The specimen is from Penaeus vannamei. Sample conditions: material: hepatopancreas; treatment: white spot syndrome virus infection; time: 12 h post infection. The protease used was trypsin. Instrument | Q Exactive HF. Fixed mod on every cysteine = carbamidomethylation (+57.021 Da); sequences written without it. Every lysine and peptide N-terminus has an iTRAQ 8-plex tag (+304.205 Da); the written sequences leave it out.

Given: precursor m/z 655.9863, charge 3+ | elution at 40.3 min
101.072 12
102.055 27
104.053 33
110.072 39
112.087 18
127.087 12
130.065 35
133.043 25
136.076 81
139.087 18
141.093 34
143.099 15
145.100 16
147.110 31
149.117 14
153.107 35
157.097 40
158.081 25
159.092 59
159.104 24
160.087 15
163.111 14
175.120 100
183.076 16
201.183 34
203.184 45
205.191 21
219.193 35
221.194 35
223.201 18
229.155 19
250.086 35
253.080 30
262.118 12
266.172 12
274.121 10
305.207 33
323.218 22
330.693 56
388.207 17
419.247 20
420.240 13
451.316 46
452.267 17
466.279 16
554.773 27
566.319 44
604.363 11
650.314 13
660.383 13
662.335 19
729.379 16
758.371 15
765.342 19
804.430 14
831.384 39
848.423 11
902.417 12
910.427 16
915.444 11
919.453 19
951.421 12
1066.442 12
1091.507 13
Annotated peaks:
102.055	E immonium
112.087	R-17 immonium
136.076	Y immonium
175.120	y1
266.172	y4^2
330.693	y5^2
388.207	y6^2
554.773	y9^2
566.319	b2
650.314	precursor-17^3
660.383	y5
729.379	b3
758.371	y6-17
915.444	b5
1091.507	y9-17
Interpretation: FNYEGFEDESLRR (confidence 99%)
PTMs: only the fixed ones
Elemental formula: C80[13C]7H128N23[15N]O28
Precursor mass error: -8.4 ppm
Explained intensity: 29%
Backbone bonds with an ion: 8 of 12
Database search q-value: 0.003
Source protein: Angiotensin-converting enzyme (C7M84_021340, A0A3R7QZR9)
Protein positions: 53-65
Cleavage: one end was not made by the enzyme
Order not shown by the fragments: F1-N2, F6-E7, S10-R12